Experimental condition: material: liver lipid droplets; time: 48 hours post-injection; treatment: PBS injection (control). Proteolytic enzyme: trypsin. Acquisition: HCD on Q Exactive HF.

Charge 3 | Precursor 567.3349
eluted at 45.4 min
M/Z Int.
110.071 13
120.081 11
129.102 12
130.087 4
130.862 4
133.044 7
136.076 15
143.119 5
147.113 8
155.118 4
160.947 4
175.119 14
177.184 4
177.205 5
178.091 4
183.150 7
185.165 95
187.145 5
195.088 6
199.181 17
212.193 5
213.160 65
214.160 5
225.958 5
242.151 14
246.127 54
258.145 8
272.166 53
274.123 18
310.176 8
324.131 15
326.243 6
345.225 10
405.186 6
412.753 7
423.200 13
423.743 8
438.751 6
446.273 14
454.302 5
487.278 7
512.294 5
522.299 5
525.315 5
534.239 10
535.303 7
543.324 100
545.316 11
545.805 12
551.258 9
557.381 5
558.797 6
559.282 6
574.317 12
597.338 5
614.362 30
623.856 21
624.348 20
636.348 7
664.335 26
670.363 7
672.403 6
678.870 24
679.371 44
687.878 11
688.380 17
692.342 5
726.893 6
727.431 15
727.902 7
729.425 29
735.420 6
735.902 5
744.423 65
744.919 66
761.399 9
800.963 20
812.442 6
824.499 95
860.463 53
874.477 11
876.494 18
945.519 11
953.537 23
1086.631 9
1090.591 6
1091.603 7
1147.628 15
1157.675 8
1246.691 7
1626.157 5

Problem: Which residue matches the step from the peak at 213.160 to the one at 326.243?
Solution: Delta = 113.083; match: leucine or isoleucine (L/I) (residue mass 113.084).

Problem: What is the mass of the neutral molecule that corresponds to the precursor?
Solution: 1698.983 Da, i.e. (m/z − 1.00728) × 3.

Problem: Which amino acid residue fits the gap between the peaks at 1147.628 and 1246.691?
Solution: Subtraction gives 99.063, which matches the residue mass of valine (V) (99.068).

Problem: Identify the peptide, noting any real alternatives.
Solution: VLIQVGHEPLAPTLGR (secure, 99%)

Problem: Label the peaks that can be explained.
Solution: 110.071 imm(H), 175.119 y1, 185.165 a2, 195.088 internal-GH, 213.160 b2, 242.151 internal-IQ, 272.166 y5++, 324.131 internal-GHE, 326.243 b3, 345.225 y3, 412.753 y8++, 423.200 internal-VGHE, 438.751 b8++, 446.273 y4, 454.302 b4, 487.278 b9++, 525.315 y5-H2O, 535.303 b10-NH3++, 543.324 y5, 545.805 y10++, 574.317 y11++, 597.338 y6-NH3, 614.362 y6, 678.870 y13-H2O++, 679.371 y13-NH3++, 687.878 y13++, 688.380 y13++ iso1, 735.420 y14-H2O++, 735.902 y14-NH3++, 744.423 y14++, 744.919 y14++ iso1, 800.963 y15++, 824.499 y8, 876.494 b8, 953.537 y9, 1086.631 b10, 1090.591 y10, 1091.603 y10 iso1, 1147.628 y11, 1157.675 b11, 1246.691 y12
Looks chimeric with: C(+57.02)IMGDVIAVR, 2+, precursor 567.30. Ions: 274.123 b2, 557.381 y5, 672.403 y6, 729.425 y7, 860.463 y8